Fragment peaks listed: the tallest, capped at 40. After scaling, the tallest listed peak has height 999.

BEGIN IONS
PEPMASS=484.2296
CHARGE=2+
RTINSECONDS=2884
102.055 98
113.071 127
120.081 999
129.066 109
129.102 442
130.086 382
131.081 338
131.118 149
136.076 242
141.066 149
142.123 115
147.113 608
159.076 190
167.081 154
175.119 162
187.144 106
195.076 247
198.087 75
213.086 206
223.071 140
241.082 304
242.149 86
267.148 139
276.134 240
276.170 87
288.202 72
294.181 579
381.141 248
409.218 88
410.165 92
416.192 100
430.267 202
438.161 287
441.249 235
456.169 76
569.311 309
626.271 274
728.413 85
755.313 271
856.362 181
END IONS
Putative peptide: (pyro)-QEGTGAFFK (confidence 0.99)
Modified residues: cyclisation to pyroglutamate on the N-terminus
Molecular formula: C45H62N10O14
Error: -0.1 ppm
Intensity explained: 67%
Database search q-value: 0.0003
From protein: ADP,ATP carrier protein (sesB, Q26365)
Precursor neutral mass: 966.445 Da
Ions assigned: Imm-F (120.081) | y1 (147.113) | y2 (294.181) | y1-H2O (129.102) | y1-NH3 (130.086) | GT-CO internal (131.081) | y5 (569.311) | b2 (241.082) | b5-H2O (438.161) | b4-H2O (381.141) | GAF internal (276.134) | y3 (441.249) | a2 (213.086) | GT internal (159.076) | GT-H2O internal (141.066) | b2-H2O (223.071) | GA internal (129.066) | Imm-E (102.055) | y2-H2O (276.170) | b5 (456.169)
Likely also present: LTEGC(cam)SFR, 2+, precursor 485.23. Ions: y1 (175.119) | y3 (409.218) | y5 (626.271) | y6 (755.313) | y7 (856.362)

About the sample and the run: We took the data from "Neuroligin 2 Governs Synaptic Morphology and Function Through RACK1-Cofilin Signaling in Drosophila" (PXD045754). Sample organism: Drosophila melanogaster. Recorded for this sample: extract: affinity pull-down. For digestion, trypsin was used. Instrument used: Q Exactive. Fragmentation used: HCD.